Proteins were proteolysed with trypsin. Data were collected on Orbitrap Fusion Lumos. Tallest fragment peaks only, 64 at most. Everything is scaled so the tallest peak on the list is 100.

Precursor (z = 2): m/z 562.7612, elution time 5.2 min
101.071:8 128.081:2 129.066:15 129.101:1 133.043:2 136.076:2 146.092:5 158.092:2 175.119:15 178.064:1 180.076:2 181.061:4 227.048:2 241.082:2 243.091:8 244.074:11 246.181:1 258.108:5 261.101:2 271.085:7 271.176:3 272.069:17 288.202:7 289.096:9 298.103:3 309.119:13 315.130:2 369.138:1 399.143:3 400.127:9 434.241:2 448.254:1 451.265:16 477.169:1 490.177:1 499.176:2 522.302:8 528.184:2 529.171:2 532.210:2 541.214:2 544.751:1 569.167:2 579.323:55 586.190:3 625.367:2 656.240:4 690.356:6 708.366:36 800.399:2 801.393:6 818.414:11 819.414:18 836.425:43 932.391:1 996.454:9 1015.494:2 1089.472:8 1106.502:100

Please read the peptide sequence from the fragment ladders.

The neutral mass is 1123.508 Da for the 2+ precursor at m/z 562.7612.

Stepping through the y ions from the C-terminus, beginning from water plus a proton (19.018):
y1 175.119: +156.101 = R
y2 288.202: +113.083 = L/I
y3 451.265: +163.063 = Y
y4 522.302: +71.037 = A
y5 579.323: +57.021 = G
y6 708.366: +129.043 = E
y7 836.425: +128.059 = Q
y8 996.454: +160.029 = C(+57.02)
The whole peptide (MH+) lies 128.06 above the last y ion, matching Q

Answer: the peptide is QC(cam)QEGAYLR, with calculated mass 1123.508 Da. The steps do not tell L from I, so the letters chosen there are not shown by the ladders.

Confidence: high
Assigned peaks:
a1 101.071
int GA 129.066
imm. C(cam) 133.043
imm. Y 136.076
y1-NH3 158.092
y1 175.119
int QE 258.108
a2 261.101
b2-H2O 271.085
y2-NH3 271.176
b2-NH3 272.069
y2 288.202
b2 289.096
int QEG 315.130
b3-H2O 399.143
b3-NH3 400.127
y3-NH3 434.241
y3 451.265
y4 522.302
b4-H2O 528.184
b4-NH3 529.171
y5 579.323
b5-NH3 586.190
b6-H2O 656.240
y6-H2O 690.356
y6 708.366
y7-H2O 818.414
y7 836.425
b8-H2O 932.391
y8 996.454